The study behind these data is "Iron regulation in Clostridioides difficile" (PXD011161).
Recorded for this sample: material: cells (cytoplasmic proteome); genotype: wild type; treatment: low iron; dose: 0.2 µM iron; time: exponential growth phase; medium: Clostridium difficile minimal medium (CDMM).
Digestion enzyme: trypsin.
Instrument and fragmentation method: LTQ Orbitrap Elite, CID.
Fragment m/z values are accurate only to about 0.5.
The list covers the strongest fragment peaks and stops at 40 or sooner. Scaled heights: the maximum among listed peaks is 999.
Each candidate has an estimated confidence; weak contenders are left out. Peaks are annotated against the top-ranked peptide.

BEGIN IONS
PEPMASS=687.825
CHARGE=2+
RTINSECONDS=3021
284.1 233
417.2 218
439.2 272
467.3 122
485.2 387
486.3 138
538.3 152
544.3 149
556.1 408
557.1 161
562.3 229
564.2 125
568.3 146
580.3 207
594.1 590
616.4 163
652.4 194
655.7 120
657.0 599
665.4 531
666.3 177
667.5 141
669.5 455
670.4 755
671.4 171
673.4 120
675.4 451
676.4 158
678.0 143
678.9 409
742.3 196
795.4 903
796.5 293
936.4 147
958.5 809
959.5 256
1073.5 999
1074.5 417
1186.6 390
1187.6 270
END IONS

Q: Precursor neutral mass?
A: Result 1373.635 Da; calc: (m/z − 1.00728) × 2.

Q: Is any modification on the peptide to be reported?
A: The answer is no.

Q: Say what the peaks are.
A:
439.2,y3 +YEK
568.3,y4 +E
795.4,y6 +IN
958.5,y7 +Y
1073.5,y8 +D
1186.6,y9 +L
594.1,y9++
417.2,b4
580.3,b5 +Y
936.4,b8 +INE
284.1,b3-H2O
562.3,b5-H2O
678.9,parent-H2O++
796.5,y6 13C
959.5,y7 13C
1074.5,y8 13C
1187.6,y9 13C

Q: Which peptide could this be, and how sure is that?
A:
- TSLDYINEYEK | 99%

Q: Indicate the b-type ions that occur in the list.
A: b4, b5 and b8.